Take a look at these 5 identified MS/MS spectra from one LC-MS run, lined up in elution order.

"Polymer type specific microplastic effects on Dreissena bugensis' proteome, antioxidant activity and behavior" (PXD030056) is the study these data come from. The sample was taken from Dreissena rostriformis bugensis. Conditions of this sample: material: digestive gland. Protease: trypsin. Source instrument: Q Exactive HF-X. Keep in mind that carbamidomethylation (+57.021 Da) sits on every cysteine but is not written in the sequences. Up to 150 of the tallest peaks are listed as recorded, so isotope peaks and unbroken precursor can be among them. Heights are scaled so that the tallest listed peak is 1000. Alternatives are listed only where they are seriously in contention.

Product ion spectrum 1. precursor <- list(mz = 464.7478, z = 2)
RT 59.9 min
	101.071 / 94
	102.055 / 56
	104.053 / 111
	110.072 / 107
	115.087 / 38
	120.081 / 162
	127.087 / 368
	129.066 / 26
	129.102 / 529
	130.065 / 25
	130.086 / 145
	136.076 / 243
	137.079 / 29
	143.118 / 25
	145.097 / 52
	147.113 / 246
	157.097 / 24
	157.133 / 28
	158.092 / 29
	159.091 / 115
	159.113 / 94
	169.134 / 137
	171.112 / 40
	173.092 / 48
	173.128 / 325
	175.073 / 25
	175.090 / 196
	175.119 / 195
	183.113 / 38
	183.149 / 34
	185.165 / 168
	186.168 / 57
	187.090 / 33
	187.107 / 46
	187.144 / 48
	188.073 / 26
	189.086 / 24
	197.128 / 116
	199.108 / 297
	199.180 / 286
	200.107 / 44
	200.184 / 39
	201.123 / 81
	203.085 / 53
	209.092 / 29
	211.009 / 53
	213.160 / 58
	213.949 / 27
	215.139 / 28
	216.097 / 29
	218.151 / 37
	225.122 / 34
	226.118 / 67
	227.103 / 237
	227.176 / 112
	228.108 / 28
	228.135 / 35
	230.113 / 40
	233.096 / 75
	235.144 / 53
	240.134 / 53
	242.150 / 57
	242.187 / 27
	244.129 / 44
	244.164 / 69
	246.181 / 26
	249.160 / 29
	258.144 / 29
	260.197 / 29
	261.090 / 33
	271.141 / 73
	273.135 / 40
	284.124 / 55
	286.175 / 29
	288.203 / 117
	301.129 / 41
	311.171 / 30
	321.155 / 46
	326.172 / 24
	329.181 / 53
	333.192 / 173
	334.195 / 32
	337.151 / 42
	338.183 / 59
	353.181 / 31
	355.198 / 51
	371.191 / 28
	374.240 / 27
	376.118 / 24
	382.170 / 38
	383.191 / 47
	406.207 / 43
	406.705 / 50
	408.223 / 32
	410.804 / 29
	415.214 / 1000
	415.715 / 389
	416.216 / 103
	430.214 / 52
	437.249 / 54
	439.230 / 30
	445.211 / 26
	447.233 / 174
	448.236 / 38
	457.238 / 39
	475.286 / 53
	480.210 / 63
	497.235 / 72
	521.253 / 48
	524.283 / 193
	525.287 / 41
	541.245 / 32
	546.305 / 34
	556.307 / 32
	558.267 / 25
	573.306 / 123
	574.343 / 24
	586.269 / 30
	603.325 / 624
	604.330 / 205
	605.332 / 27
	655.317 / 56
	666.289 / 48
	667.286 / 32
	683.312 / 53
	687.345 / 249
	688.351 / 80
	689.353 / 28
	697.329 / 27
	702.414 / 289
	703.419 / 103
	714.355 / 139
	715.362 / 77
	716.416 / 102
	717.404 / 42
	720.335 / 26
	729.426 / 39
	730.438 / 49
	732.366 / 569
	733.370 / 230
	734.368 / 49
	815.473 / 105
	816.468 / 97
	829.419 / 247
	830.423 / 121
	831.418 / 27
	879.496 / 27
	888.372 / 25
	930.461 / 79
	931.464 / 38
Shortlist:
#1 VPEGVNWK, 0.99
Formula: C43H65N11O12
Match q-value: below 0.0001
Explained peaks: 147.113 = y1+ +K | 333.192 = y2+ +W | 447.233 = y3+ +N | 546.305 = y4+ +V | 603.325 = y5+ +G | 732.366 = y6+ +E | 829.419 = y7+ +P | 415.214 = y7++ | 197.128 = b2+ +VP | 326.172 = b3+ +E | 383.191 = b4+ +G | 129.102 = y1-H2O+ | 130.086 = y1-NH3+ | 714.355 = y6-H2O+ | 406.207 = y7-H2O++ | 169.134 = a2+ | 355.198 = a4+ | 271.141 = int(GVN) | 284.124 = int(PEG) | 497.235 = int(PEGVN) | 683.312 = int(PEGVNW) | 102.055 = imm E | 159.091 = imm W | 334.195 = y2+ 13C | 415.715 = y7++ 13C | 416.216 = y7++ 13C2 | 448.236 = y3+ 13C | 604.330 = y5+ 13C | 605.332 = y5+ 13C2 | 715.362 = y6-H2O+ 13C | 733.370 = y6+ 13C | 734.368 = y6+ 13C2 | 830.423 = y7+ 13C

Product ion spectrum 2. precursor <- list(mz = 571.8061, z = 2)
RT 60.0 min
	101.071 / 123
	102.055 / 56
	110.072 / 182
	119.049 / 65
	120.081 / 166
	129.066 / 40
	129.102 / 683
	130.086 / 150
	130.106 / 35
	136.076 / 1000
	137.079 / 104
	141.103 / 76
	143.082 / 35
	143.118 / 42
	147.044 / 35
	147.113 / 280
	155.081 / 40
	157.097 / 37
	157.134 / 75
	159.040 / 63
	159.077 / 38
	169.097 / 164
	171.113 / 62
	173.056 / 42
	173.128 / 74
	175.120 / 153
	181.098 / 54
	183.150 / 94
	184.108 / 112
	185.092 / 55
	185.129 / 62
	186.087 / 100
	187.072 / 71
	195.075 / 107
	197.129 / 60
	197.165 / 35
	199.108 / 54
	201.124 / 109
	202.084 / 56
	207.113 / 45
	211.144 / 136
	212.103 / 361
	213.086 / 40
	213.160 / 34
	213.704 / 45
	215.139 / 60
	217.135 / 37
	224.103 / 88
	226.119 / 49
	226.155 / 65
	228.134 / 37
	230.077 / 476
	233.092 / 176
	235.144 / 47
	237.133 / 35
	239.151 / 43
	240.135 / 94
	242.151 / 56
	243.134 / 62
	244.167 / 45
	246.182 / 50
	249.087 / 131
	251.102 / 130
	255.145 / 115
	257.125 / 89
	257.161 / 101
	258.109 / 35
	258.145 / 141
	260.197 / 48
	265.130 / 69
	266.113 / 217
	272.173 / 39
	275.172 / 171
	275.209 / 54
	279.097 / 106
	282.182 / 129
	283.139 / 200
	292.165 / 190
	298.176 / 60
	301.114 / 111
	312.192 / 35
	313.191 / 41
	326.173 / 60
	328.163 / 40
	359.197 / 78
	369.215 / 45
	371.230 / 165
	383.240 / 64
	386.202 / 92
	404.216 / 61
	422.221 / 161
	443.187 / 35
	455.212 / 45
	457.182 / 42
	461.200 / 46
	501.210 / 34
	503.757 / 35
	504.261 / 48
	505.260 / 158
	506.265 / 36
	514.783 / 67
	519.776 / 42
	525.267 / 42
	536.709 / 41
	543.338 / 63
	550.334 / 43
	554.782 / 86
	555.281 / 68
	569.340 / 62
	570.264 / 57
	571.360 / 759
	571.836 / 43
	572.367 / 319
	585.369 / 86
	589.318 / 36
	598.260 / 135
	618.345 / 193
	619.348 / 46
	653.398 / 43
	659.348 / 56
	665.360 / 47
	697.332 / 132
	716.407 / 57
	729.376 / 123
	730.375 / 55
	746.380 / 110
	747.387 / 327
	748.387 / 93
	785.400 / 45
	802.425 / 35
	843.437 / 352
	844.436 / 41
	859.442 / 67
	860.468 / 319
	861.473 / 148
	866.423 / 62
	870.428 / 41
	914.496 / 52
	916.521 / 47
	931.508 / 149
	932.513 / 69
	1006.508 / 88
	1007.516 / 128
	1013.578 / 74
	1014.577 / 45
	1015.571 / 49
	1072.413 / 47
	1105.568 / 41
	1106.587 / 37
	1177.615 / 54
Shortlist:
#1 NPAIELTEQK, 0.99
Formula: C49H83N13O18
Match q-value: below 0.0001
Explained peaks: 147.113 = y1+ +K | 275.172 = y2+ +Q | 404.216 = y3+ +E | 505.260 = y4+ +T | 618.345 = y5+ +L | 747.387 = y6+ +E | 860.468 = y7+ +I | 931.508 = y8+ +A | 514.783 = y9++ +P | 212.103 = b2+ +NP | 283.139 = b3+ +A | 525.267 = b5+ +IE | 129.102 = y1-H2O+ | 130.086 = y1-NH3+ | 257.161 = y2-H2O+ | 258.145 = y2-NH3+ | 386.202 = y3-H2O+ | 729.376 = y6-H2O+ | 843.437 = y7-NH3+ | 195.075 = b2-NH3+ | 265.130 = b3-H2O+ | 266.113 = b3-NH3+ | 184.108 = a2+ | 255.145 = a3+ | 282.182 = int(PAI) | 101.071 = imm Q | 102.055 = imm E | 130.106 = y1-H2O+ 13C | 506.265 = y4+ 13C | 619.348 = y5+ 13C | 730.375 = y6-H2O+ 13C | 748.387 = y6+ 13C | 844.436 = y7-NH3+ 13C | 861.473 = y7+ 13C | 932.513 = y8+ 13C

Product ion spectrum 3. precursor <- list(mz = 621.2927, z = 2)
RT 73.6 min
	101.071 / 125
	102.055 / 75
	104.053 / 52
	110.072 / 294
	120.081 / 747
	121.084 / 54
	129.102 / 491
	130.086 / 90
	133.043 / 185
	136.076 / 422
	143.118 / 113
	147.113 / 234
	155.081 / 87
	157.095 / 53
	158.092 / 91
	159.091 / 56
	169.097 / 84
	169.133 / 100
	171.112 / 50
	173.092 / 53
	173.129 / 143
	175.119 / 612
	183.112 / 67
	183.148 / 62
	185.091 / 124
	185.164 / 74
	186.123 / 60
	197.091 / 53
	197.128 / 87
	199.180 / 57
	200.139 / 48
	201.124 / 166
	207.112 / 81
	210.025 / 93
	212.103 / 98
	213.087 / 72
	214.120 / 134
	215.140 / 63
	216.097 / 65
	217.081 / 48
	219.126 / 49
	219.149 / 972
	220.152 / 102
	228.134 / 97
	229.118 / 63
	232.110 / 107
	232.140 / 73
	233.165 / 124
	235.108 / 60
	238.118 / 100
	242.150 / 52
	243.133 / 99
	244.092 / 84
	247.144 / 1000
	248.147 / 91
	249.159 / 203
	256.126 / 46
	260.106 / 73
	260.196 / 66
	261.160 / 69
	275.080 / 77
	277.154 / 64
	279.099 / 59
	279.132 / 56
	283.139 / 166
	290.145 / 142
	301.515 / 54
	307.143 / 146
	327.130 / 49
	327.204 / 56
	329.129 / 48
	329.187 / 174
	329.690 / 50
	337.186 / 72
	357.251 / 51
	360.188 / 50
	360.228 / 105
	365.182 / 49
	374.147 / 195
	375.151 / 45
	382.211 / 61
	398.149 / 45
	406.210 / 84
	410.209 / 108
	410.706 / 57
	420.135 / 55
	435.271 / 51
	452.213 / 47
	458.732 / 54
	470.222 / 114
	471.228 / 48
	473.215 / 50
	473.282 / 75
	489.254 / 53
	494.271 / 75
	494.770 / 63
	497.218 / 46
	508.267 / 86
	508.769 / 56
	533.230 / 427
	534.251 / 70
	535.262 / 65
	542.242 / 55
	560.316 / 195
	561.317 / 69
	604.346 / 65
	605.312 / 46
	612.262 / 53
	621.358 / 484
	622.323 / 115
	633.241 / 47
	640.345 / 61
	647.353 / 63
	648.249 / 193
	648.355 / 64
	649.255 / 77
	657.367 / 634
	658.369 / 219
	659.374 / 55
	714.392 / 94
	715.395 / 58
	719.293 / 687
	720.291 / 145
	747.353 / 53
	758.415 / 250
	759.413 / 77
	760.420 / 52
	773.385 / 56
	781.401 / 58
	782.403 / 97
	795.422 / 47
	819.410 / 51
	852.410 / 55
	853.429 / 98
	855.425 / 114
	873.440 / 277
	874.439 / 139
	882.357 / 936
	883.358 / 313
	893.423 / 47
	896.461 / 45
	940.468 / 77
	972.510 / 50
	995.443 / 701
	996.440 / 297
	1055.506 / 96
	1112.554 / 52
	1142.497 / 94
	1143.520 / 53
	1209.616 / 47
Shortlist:
#1 VFLYADNEDR, 0.99
Formula: C55H80N14O19
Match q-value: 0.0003
Explained peaks: 175.119 = y1+ +R | 290.145 = y2+ +D | 533.230 = y4+ +NE | 648.249 = y5+ +D | 719.293 = y6+ +A | 882.357 = y7+ +Y | 995.443 = y8+ +L | 1142.497 = y9+ +F | 247.144 = b2+ +VF | 360.228 = b3+ +L | 158.092 = y1-NH3+ | 219.149 = a2+ | 207.112 = int(YA-CO) | 216.097 = int(NE-CO) | 233.165 = int(FL-CO) | 235.108 = int(YA) | 244.092 = int(NE) | 249.159 = int(LY-CO) | 261.160 = int(FL) | 277.154 = int(LY) | 102.055 = imm E | 120.081 = imm F | 136.076 = imm Y | 121.084 = imm F 13C | 220.152 = a2+ 13C | 248.147 = b2+ 13C | 649.255 = y5+ 13C | 720.291 = y6+ 13C | 883.358 = y7+ 13C | 996.440 = y8+ 13C
Further peaks fit a co-eluting peptide: VNCVCPGTVDTPSLQGR/3 at m/z 620.63, with 214.120 = b2+ | 232.140 = y2+ | 374.147 = b3+ | 473.215 = b4+ | 473.282 = y4+ | 560.316 = y5+ | 657.367 = y6+ | 758.415 = y7+ | 873.440 = y8+ | 972.510 = y9+

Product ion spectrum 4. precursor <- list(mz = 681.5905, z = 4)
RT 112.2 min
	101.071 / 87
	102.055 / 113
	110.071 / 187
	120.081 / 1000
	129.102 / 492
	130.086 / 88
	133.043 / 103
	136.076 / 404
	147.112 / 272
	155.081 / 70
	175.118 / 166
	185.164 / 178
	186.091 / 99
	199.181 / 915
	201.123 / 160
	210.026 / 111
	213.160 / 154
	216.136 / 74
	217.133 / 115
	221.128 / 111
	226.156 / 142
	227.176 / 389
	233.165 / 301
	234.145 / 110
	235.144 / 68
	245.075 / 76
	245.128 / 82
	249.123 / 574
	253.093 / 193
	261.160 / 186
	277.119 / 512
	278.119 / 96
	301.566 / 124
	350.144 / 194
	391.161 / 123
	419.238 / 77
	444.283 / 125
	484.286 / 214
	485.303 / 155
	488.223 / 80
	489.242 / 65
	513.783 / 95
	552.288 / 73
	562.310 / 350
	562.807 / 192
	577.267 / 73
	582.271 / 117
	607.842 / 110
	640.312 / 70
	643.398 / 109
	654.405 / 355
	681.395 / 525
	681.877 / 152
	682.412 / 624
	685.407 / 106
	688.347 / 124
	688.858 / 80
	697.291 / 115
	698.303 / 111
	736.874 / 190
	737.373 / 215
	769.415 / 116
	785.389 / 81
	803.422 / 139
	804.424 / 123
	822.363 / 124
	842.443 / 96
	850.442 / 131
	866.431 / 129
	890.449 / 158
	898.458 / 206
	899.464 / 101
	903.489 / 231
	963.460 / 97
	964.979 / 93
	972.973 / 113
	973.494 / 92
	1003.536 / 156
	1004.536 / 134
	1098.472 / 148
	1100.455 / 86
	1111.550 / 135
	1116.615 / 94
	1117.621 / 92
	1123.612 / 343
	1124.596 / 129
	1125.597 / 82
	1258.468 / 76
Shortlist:
#1 ILFEFENMLNPHDPKEIGDHLSK, 0.99
Formula: C123H187N31O37S
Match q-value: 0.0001
Explained peaks: 147.112 = y1+ +K | 234.145 = y2+ +S | 484.286 = y4+ +HL | 769.415 = y7+ +IGD | 898.458 = y8+ +E | 513.783 = y9++ +K | 1123.612 = y10+ +P | 562.310 = y10++ | 688.347 = y12++ +HD | 736.874 = y13++ +P | 850.442 = y15++ +LN | 972.973 = y17++ +NM | 227.176 = b2+ +IL | 129.102 = y1-H2O+ | 130.086 = y1-NH3+ | 216.136 = y2-H2O+ | 785.389 = y14-NH3++ | 1111.550 = b19-H2O++ | 199.181 = a2+ | 350.144 = int(PHD) | 391.161 = int(FEN) | 102.055 = imm E | 110.071 = imm H | 120.081 = imm F | 562.807 = y10++ 13C | 737.373 = y13++ 13C | 899.464 = y8+ 13C

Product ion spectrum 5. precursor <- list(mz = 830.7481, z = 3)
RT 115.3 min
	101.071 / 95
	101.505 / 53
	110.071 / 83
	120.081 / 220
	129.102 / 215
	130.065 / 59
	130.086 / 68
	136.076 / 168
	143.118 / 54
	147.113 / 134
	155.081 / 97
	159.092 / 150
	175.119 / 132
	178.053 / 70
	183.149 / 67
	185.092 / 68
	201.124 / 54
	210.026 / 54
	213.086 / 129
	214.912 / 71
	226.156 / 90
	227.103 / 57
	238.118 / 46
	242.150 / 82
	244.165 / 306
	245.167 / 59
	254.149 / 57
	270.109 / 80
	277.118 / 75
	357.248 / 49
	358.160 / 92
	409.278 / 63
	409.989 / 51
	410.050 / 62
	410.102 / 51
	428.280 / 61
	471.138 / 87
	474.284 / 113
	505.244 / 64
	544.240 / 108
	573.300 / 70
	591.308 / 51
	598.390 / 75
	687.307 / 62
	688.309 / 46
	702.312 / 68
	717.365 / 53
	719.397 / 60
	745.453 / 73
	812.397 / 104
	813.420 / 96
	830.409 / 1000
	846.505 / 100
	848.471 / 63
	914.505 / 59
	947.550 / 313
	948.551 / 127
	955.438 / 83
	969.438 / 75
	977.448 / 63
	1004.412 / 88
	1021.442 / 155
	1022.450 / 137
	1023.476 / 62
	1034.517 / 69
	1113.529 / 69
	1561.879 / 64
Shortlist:
#1 KNWEEYGNPDGPGVTTFGIALPK, 0.90
Formula: C114H168N28O35
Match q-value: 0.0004
Explained peaks: 147.113 = y1+ +K | 244.165 = y2+ +P | 357.248 = y3+ +L | 428.280 = y4+ +A | 598.390 = y6+ +GI | 745.453 = y7+ +F | 846.505 = y8+ +T | 947.550 = y9+ +T | 474.284 = y9++ | 687.307 = b5+ | 1021.442 = b8+ +YGN | 129.102 = y1-H2O+ | 130.086 = y1-NH3+ | 226.156 = y2-H2O+ | 1004.412 = b8-NH3+ | 1023.476 = b19-NH3++ | 242.150 = int(GIA) | 254.149 = int(PGV) | 270.109 = int(PDG) | 120.081 = imm F | 136.076 = imm Y | 159.092 = imm W | 245.167 = y2+ 13C | 688.309 = b5+ 13C | 948.551 = y9+ 13C | 1022.450 = b8+ 13C